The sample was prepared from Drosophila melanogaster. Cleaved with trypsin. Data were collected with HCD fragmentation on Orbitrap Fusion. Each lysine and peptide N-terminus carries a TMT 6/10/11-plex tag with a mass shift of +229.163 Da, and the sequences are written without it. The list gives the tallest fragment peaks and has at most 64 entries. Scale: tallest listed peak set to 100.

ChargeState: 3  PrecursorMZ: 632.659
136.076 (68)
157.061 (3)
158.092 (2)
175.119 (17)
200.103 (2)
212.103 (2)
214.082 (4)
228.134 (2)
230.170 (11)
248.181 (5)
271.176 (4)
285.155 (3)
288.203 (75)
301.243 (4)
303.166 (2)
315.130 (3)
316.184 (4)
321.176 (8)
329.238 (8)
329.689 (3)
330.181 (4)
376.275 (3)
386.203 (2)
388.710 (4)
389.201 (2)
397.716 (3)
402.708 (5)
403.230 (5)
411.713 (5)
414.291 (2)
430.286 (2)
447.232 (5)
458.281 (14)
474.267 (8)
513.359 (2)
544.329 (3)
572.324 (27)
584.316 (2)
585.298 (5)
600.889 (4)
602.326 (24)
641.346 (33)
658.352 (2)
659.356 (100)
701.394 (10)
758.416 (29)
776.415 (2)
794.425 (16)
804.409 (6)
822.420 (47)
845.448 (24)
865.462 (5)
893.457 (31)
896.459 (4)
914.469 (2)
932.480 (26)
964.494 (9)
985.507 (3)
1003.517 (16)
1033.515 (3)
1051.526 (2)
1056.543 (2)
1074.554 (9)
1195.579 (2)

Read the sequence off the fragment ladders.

The precursor m/z of 632.659 at charge 3+ translates to a neutral mass of 1894.955 Da.

Series: y; read from: C-terminus; start: water plus a proton (19.018):
y1 175.119: +156.101 = R
y2 288.203: +113.084 = L/I
y3 403.230: +115.027 = D
y4 474.267: +71.037 = A
y5 602.326: +128.059 = Q
y6 701.394: +99.068 = V
y7 758.416: +57.022 = G
y8 845.448: +87.032 = S
y9 932.480: +87.032 = S
y10 1003.517: +71.037 = A
y11 1074.554: +71.037 = A
Delta mass, final y ion to intact peptide (MH+): 821.41 = residues left unassigned

The b series is read from the N-terminus and starts from a proton (1.007):
b1 329.238: +328.231 = V with the terminal +229.16
b2 458.281: +129.043 = E
b3 572.324: +114.043 = N
b4 659.356: +87.032 = S
b5 822.420: +163.064 = Y
b6 893.457: +71.037 = A
b7 964.494: +71.037 = A
b8 1051.526: +87.032 = S
b10 1195.579: +144.053 = perhaps G + S (order unknown)

So the match is VENSYAASSGVQADIR, and its mass works out to 1894.959 Da. Caveat: nothing in these steps tells L from I.

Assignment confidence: firm
Interpreted peaks: Imm-Y at 136.076, y1-NH3 at 158.092, y1 at 175.119, internal QA at 200.103, internal VQ at 228.134, tag ion at 230.170, y2-NH3 at 271.176, internal GVQ at 285.155, y2 at 288.203, a1 at 301.243, internal QAD at 315.130, b1 at 329.238, y3-NH3 at 386.203, y3 at 403.230, a2 at 430.286, b2 at 458.281, y4 at 474.267, a3 at 544.329, b3 at 572.324, y5-H2O at 584.316, y5-NH3 at 585.298, y5 at 602.326, b4-H2O at 641.346, b4 at 659.356, y6 at 701.394, y7 at 758.416, a5 at 794.425, b5-H2O at 804.409, b5 at 822.420, y8 at 845.448, a6 at 865.462, b6 at 893.457, y9-H2O at 914.469, y9 at 932.480, b7 at 964.494, y10-H2O at 985.507, y10 at 1003.517, b8-H2O at 1033.515, b8 at 1051.526, y11-H2O at 1056.543, y11 at 1074.554, b10 at 1195.579